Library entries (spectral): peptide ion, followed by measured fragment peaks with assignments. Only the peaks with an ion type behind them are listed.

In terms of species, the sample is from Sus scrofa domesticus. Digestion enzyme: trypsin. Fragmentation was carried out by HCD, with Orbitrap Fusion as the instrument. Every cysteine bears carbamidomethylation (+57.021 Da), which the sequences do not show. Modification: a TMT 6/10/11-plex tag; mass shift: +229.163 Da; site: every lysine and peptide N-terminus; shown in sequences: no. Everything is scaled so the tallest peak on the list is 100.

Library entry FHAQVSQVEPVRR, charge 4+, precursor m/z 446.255
101.071 8 imm. Q
102.055 4 imm. E
110.071 100 imm. H
112.087 5 imm. R-NH3
120.080 15 imm. F
158.092 5 y1-NH3
175.119 35 y1
230.170 44 cleaved tag
257.652 19 b2^2+
264.174 13 y4^2+
349.243 12 a1
357.200 9 b4^2+
377.238 22 b1
485.775 5 y8^2+
486.304 5 a2
510.316 8 y4-NH3
514.297 19 b2
527.341 4 y4
585.334 7 b3
590.827 5 y10-NH3^2+
639.358 4 y5-NH3
Probability correct: 0.99

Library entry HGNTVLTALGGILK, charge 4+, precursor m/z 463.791
143.118 10 LG-CO internal
171.113 4 LG internal
197.128 9 LT-H2O internal
215.139 3 LT internal
228.134 5 LGG internal
230.170 21 cleaved tag
245.183 3 y2^2+
269.650 18 b3^2+
311.169 59 b4-H2O^2+
320.174 68 b4^2+
359.249 3 y1-NH3
360.703 23 b5-H2O^2+
367.229 8 b1
369.708 35 b5^2+
376.276 100 y1
424.250 4 b2
426.250 15 b6^2+
467.769 78 b7-H2O^2+
476.774 10 b7^2+
489.360 100 y2
503.288 9 b8-H2O^2+
512.293 4 b8^2+
538.293 16 b3
602.443 4 y3
611.346 6 a4
621.330 15 b4-H2O
639.341 42 b4
659.465 4 y4
710.414 10 a5
716.487 11 y5
720.399 6 b5-H2O
738.410 43 b5
851.493 13 b6
934.531 7 b7-H2O
952.541 4 b7
1005.567 3 b8-H2O
1023.578 5 b8
Probability correct: 0.99

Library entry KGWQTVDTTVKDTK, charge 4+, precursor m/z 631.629
230.170 100 cleaved tag
376.275 60 y1
415.765 12 b3^2+
477.323 28 y2
479.796 15 b4^2+
521.310 9 b5-H2O^2+
530.322 25 b5^2+
592.345 13 y3
625.889 33 y7^2+
627.124 15 prec-H2O^4+
637.367 26 b7^2+
679.380 12 b8-NH3^2+
683.400 22 y8^2+
783.451 15 y10^2+
Probability correct: 0.99

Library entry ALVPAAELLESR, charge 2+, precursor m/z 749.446
102.055 6 imm. E
158.092 8 y1-NH3
175.119 27 y1
230.170 100 cleaved tag
240.134 8 PAA internal
243.133 5 EL internal
245.125 5 y2-NH3
262.151 31 y2
273.212 20 a1
301.207 54 b1
369.177 11 PAAE internal
386.296 19 a2
414.291 82 b2
482.261 9 PAAEL internal
485.365 14 a3
513.360 63 b3
617.361 13 y5
681.450 9 b5
752.485 9 b6
817.438 5 y7
881.528 21 b7
888.475 5 y8
968.512 5 y9-NH3
985.530 83 y9
994.610 6 b8
1084.599 16 y10
1197.683 13 y11
1198.686 13 y11 13C
Probability correct: 0.99

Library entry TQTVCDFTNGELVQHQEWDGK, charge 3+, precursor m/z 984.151
110.071 41 imm. H
120.080 16 imm. F
230.170 68 cleaved tag
266.124 19 QH internal
273.118 6 TNG internal
276.065 8 CD internal
301.114 8 NGE internal
331.217 10 b1
376.275 16 y1
433.296 100 y2
459.276 15 b2
548.323 35 y3
560.323 27 b3
564.785 26 y7^2+
619.807 8 y8-H2O^2+
620.304 14 y8-NH3^2+
631.398 8 a4
641.381 7 b4-H2O
659.391 58 b4
734.402 52 y4
819.423 22 b5
845.434 9 y5-H2O
863.444 50 y5
934.447 64 b6
973.487 11 y6-H2O
974.479 24 y6-NH3
978.483 6 prec-NH3^3+
991.502 38 y6
1081.516 21 b7
1128.561 24 y7
1182.562 15 b8
1239.593 9 y8-NH3
1256.620 9 y8
1482.678 7 b11
Probability correct: 0.99

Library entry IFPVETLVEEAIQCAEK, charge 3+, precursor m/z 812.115
120.081 22 imm. F
230.170 92 cleaved tag
376.275 100 y1
490.323 51 b2
505.316 55 y2
576.355 67 y3
686.442 46 b4
736.385 100 y4
815.484 46 b5
847.414 32 y5-NH3
864.445 44 y5
898.522 61 b6-H2O
916.534 82 b6
977.528 30 y6
1029.618 43 b7
Probability correct: 0.99